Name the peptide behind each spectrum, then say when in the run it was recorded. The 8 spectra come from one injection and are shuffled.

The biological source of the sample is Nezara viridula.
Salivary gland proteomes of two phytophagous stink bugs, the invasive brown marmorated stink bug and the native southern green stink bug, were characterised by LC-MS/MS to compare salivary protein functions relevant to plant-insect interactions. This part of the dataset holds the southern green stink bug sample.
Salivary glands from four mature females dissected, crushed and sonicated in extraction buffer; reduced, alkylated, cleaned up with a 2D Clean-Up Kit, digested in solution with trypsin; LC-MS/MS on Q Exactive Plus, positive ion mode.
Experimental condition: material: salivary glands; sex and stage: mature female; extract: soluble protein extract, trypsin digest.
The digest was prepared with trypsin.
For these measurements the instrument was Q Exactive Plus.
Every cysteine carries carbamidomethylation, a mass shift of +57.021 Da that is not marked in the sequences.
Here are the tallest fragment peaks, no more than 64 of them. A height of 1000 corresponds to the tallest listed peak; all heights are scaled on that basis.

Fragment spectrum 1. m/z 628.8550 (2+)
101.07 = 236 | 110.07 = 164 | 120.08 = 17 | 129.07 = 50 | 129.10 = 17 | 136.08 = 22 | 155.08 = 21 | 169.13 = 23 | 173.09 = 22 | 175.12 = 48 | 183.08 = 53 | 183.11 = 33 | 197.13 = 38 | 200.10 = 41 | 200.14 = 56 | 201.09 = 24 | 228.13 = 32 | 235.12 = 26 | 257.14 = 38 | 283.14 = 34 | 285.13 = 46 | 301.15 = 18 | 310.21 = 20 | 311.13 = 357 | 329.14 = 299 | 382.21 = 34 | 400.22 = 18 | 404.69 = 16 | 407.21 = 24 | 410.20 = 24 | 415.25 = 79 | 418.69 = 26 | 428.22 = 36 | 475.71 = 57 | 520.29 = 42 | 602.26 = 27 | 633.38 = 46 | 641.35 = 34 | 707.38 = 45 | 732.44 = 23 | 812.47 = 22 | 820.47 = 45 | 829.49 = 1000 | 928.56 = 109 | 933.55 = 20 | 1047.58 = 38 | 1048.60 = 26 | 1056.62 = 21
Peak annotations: imm. Q (101.07), int(VP-CO) (169.13), a2 (173.09), y1 (175.12), b2-H2O (183.08), int(VP) (197.13), int(AQ) (200.10), int(QV-CO) (200.14), b2 (201.09), int(QV) (228.13), a3 (301.15), int(PVI) (310.21), b3-H2O (311.13), b3 (329.14), a4 (400.22), y3 (407.21), b4-H2O (410.20), y7^2 (415.25), b4 (428.22), y4 (520.29), y5 (633.38), y6 (732.44), y7-NH3 (812.47), y7 (829.49), y8 (928.56), b9-H2O (933.55), y9 (1056.62)
Possible peptides:
1. EAQVPVILTMR	high
Retention time: 39.7 min

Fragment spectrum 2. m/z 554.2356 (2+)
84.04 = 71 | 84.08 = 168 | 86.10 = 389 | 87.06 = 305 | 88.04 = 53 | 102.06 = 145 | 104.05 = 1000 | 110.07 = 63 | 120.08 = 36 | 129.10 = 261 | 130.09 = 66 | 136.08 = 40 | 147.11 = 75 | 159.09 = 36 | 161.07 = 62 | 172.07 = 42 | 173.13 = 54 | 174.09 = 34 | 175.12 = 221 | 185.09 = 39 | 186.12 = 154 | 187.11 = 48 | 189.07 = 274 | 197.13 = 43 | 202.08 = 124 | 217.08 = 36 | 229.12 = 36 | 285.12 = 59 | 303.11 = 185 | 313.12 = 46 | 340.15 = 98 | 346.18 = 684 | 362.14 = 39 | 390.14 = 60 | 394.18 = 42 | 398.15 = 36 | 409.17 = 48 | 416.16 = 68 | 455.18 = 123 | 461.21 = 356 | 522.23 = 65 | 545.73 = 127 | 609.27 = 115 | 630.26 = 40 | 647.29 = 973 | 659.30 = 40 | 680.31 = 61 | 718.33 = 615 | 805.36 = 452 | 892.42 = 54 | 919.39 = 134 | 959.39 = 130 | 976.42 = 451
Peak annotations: imm. N (87.06), imm. D (88.04), imm. M (104.05), imm. W (159.09), a2 (161.07), int(GN) (172.07), int(NS-CO) (174.09), y1 (175.12), b2 (189.07), int(NS) (202.08), b3 (303.11), y3 (346.18), b4 (390.14), y7-H2O^2 (394.18), y4 (461.21), y5-NH3 (630.26), y5 (647.29), y6 (718.33), y7 (805.36), y9-NH3 (959.39), y9 (976.42)
Possible peptides:
1. MGNSAWDGNR	high
Retention time: 17.1 min

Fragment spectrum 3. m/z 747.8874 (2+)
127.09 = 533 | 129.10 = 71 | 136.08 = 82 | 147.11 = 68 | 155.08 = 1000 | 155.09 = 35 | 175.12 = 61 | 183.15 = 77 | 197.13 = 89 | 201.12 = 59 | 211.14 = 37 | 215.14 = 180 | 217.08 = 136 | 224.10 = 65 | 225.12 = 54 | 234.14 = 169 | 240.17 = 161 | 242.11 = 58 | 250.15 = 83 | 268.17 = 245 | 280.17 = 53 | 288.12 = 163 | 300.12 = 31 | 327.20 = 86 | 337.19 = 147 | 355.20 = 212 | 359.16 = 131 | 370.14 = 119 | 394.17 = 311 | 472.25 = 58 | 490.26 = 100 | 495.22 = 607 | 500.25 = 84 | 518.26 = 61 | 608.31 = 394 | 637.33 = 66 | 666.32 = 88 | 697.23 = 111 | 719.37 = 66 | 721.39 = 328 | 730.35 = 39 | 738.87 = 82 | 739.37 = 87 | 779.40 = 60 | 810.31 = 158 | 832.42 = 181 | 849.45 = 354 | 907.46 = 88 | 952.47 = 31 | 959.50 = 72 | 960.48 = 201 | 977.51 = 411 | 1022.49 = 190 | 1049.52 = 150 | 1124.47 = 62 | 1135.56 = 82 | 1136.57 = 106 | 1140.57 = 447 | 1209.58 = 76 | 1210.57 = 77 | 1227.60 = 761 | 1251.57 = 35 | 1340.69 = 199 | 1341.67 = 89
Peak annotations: a2 (127.09), y1-H2O (129.10), imm. Y (136.08), y1 (147.11), b2 (155.08), int(PL-CO) (183.15), int(LT-H2O) (197.13), int(LS) (201.12), int(PL) (211.14), int(LT) (215.14), y2 (234.14), a3 (240.17), b3-H2O (250.15), b3 (268.17), a4 (327.20), b4-H2O (337.19), b4 (355.20), y3 (394.17), a5 (490.26), y4 (495.22), b5-H2O (500.25), b5 (518.26), y5 (608.31), y12^2 (719.37), y6 (721.39), p-H2O^2 (738.87), p-NH3^2 (739.37), y7-NH3 (832.42), y7 (849.45), y8-H2O (959.50), y8-NH3 (960.48), y8 (977.51), y9 (1140.57), y10-H2O (1209.58), y10-NH3 (1210.57), y10 (1227.60), y11 (1340.69)
Possible peptides:
1. GPLSYQQLLTCSK	high
Retention time: 36.6 min

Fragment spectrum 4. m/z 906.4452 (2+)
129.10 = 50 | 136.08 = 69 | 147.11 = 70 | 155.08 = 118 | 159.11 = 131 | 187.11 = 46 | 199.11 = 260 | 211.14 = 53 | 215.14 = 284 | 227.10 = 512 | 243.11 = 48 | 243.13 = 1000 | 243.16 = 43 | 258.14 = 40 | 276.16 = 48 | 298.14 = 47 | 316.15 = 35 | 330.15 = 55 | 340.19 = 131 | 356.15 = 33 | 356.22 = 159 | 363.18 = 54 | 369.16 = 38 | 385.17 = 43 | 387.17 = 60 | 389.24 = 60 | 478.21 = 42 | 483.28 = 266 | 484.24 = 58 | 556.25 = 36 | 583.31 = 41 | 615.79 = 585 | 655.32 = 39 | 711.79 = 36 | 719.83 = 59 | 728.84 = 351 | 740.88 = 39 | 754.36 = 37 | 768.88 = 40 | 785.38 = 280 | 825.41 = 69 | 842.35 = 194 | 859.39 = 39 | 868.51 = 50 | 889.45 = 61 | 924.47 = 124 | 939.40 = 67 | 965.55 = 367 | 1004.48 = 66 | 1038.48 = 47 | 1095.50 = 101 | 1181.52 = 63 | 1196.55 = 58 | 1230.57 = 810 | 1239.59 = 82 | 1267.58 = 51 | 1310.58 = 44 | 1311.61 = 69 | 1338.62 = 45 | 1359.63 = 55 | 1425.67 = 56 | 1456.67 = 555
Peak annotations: y1-H2O (129.10), y1 (147.11), int(PE-CO) (199.11), int(LP) (211.14), a2 (215.14), int(PE) (227.10), b2 (243.13), y2-H2O (258.14), y2 (276.16), int(ELP) (340.19), int(EPE) (356.15), b3 (356.22), y3 (389.24), y10^2 (615.79), y12-H2O^2 (719.83), y12^2 (728.84), y13^2 (785.38), y7 (889.45), y8 (1004.48), b10 (1181.52), y10 (1230.57), y11 (1359.63), y12 (1456.67)
Possible peptides:
1. IELPEPEDEEEIIEK	high
Retention time: 38.4 min

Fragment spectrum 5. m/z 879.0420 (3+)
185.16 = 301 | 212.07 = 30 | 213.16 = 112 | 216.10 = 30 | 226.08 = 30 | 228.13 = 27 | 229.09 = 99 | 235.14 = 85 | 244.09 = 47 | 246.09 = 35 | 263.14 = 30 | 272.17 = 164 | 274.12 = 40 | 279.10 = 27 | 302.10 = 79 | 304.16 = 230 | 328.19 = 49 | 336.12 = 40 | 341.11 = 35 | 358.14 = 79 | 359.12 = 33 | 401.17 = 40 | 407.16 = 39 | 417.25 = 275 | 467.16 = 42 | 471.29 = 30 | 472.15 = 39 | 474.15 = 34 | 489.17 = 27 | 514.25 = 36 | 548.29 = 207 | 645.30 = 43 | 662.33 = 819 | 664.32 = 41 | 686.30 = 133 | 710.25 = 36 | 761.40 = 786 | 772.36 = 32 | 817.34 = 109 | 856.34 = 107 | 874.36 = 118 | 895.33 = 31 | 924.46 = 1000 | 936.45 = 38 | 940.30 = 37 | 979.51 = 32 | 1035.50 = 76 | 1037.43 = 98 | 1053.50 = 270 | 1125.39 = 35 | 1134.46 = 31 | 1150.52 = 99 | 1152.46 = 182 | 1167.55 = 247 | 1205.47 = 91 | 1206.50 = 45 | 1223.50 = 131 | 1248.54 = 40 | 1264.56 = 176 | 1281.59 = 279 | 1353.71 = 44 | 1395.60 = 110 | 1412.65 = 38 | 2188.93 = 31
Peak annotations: a2 (185.16), b2 (213.16), int(NE-CO) (216.10), int(NE-H2O) (226.08), int(NN) (229.09), int(YV-CO) (235.14), int(NE) (244.09), int(MN) (246.09), int(YV) (263.14), int(YD) (279.10), int(DGE) (302.10), y2 (304.16), b3 (328.19), int(GYD) (336.12), int(NNE) (358.14), int(DGEG) (359.12), int(NEY) (407.16), y3 (417.25), int(DMGY) (467.16), int(MNNE) (489.17), b5 (514.25), y4 (548.29), y5-NH3 (645.30), y5 (662.33), b7 (686.30), y6 (761.40), b8 (817.34), b9-H2O (856.34), b9 (874.36), y7 (924.46), y8-H2O (1035.50), b10 (1037.43), y8 (1053.50), y9-NH3 (1150.52), b11 (1152.46), y9 (1167.55), b12-H2O (1205.47), b12 (1223.50), y10-NH3 (1264.56), y10 (1281.59), y11-NH3 (1395.60)
Possible peptides:
1. VLDGEGDMGYDAMNNEYVNMIER	high
Retention time: 46.2 min

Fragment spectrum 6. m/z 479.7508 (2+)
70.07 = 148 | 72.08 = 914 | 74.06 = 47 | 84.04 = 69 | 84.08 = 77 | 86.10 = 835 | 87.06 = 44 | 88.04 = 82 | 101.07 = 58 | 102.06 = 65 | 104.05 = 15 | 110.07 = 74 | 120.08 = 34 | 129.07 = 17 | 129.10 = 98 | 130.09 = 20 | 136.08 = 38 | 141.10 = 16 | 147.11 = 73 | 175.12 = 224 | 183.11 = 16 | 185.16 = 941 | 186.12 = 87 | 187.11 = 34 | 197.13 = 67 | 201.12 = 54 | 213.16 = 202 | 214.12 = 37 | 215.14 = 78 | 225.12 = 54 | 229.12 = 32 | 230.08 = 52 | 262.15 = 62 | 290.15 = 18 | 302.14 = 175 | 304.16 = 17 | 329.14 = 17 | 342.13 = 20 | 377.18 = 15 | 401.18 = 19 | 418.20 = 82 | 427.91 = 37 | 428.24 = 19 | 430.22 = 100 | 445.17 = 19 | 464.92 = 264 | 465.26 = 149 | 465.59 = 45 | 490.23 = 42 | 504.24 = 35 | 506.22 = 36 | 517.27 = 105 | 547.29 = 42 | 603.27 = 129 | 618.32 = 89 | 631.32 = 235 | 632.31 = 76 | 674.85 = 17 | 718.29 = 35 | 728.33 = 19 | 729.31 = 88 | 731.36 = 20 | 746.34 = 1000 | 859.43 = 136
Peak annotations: imm. V (72.08), imm. E-H2O (84.04), imm. L/I (86.10), imm. N (87.06), imm. D (88.04), imm. E (102.06), y1 (175.12), a2 (185.16), int(VN-CO) (186.12), b2 (213.16), int(VN) (214.12), int(ND) (230.08), y2 (304.16), int(VND) (329.14), y3-NH3 (401.18), y3 (418.20), y4 (517.27), y6-H2O (728.33), y6-NH3 (729.31), y6 (746.34)
Possible peptides:
1. LVNDVNER	high
Retention time: 13.9 min

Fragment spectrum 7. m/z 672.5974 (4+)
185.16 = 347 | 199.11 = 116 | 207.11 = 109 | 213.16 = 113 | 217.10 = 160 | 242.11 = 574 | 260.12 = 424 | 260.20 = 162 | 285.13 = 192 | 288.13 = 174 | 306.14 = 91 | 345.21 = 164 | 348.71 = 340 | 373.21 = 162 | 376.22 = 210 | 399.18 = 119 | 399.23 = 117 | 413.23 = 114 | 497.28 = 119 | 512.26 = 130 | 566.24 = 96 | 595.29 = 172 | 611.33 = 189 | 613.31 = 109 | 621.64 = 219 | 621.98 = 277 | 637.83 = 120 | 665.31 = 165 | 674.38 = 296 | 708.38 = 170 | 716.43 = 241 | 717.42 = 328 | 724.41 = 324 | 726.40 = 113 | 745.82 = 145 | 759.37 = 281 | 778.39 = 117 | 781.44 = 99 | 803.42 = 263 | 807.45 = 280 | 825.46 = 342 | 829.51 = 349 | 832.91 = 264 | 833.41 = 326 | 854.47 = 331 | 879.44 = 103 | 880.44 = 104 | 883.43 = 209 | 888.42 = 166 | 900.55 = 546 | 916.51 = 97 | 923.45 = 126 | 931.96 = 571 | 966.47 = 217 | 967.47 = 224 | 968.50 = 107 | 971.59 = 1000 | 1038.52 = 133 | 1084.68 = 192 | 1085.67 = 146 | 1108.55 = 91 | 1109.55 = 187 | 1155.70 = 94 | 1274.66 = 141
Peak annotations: a2 (185.16), b2 (213.16), y2 (260.20), int(FHN) (399.18), b7^2 (413.23), int(LFHN) (512.26), b5 (611.33), y15^3 (621.64), y15^3+i (621.98), y10^2 (637.83), y6 (717.42), b6 (724.41), y12^2 (759.37), b7-H2O (807.45), b7 (825.46), y13^2 (832.91), y13^2+i (833.41), y7 (854.47), y14^2 (883.43), y15-NH3^2 (923.45), y15^2 (931.96), y10 (1274.66)
Possible peptides:
1. VLFHNLTPTFNECFLHSQEIIK	high
Probably mixed in: TSAIAALNILSAAK [z=2] - b3 (260.12), b4 (373.21), y4 (376.22), y7 (716.43), y8 (829.51), y9 (900.55), y10 (971.59), y11 (1084.68), y12 (1155.70)
Retention time: 46.9 min

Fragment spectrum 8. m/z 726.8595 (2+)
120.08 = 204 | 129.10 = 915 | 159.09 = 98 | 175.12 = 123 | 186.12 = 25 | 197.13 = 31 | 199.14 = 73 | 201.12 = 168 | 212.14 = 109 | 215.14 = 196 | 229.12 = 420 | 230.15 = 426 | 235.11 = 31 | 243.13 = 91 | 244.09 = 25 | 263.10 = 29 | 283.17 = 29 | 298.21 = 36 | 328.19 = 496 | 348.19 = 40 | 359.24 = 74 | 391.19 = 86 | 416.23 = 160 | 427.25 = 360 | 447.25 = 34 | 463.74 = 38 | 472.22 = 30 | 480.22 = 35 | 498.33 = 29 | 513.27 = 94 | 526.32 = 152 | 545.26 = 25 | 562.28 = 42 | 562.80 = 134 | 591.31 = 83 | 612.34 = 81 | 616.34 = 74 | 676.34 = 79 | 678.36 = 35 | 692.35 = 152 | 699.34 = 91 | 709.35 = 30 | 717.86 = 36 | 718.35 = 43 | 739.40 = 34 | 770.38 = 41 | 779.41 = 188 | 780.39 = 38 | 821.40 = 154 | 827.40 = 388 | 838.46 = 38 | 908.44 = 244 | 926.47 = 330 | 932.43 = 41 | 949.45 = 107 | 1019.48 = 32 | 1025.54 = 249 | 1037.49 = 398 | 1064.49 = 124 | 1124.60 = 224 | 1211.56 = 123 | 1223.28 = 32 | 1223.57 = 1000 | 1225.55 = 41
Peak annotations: imm. W (159.09), y1 (175.12), b2-H2O (212.14), b2 (230.15), y3 (359.24), b3 (416.23), y5 (616.34), y10^2 (676.34), p-H2O^2 (717.86), p-NH3^2 (718.35), y6 (779.41), y7 (908.44), y8-H2O (1019.48), y8 (1037.49), y9 (1223.57)
Possible peptides:
1. TKWEEYQEALR	high
Probably mixed in: DLVVVVGAHDVNSK [z=2] - b2 (229.12), b3 (328.19), y3 (348.19), b4 (427.25), y4 (447.25), b5 (526.32), y5 (562.28), y6 (699.34), y7 (770.38), y8 (827.40), y9 (926.47), y10 (1025.54), y11 (1124.60)
Retention time: 27.1 min